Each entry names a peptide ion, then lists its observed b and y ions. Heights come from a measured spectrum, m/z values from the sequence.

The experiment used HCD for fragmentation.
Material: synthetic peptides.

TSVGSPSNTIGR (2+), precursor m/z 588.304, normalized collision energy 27
-----
175.119,1 [y1]
189.087,18 [b2]
232.140,6 [y2]
288.155,3 [b3]
345.177,5 [b4]
345.224,3 [y3]
372.704,17 [y7 2+]
416.220,9 [y8 2+]
432.209,5 [b5]
446.272,3 [y4]
494.265,15 [y10 2+]
537.781,2 [y11 2+]
560.315,3 [y5]
647.347,5 [y6]
744.400,100 [y7]
831.432,22 [y8]
888.453,91 [y9]
987.522,19 [y10]
1074.554,1 [y11]
-----

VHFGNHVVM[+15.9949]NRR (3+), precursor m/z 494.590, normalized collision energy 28
-----
175.119,3 [y1]
237.135,32 [b2]
384.203,6 [b3]
464.251,1 [y7 2+]
549.783,20 [y9 2+]
623.317,100 [y10 2+]
691.847,5 [y11 2+]
-----

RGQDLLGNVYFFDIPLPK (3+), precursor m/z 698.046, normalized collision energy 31
-----
147.113,4 [y1]
244.166,60 [y2]
285.653,3 [b5 2+]
342.188,9 [b3]
357.250,4 [y3]
370.706,7 [b7 2+]
427.728,11 [b8 2+]
454.302,72 [y4]
457.215,15 [b4]
477.262,38 [b9 2+]
488.779,3 [y8 2+]
558.793,1 [b10 2+]
567.386,26 [y5]
570.299,40 [b5]
682.413,27 [y6]
683.383,36 [b6]
740.405,25 [b7]
829.482,63 [y7]
854.448,100 [b8]
953.516,71 [b9]
976.550,58 [y8]
1116.580,29 [b10]
1139.614,34 [y9]
1238.682,1 [y10]
1263.648,4 [b11]
-----

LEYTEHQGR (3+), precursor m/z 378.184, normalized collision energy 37
-----
175.119,30 [y1]
232.140,46 [y2]
243.134,9 [b2]
249.133,63 [y4 2+]
313.654,5 [y5 2+]
360.199,87 [y3]
364.178,14 [y6 2+]
445.709,3 [y7 2+]
451.206,2 [b7 2+]
497.258,100 [y4]
626.300,49 [y5]
727.348,55 [y6]
890.411,3 [y7]
-----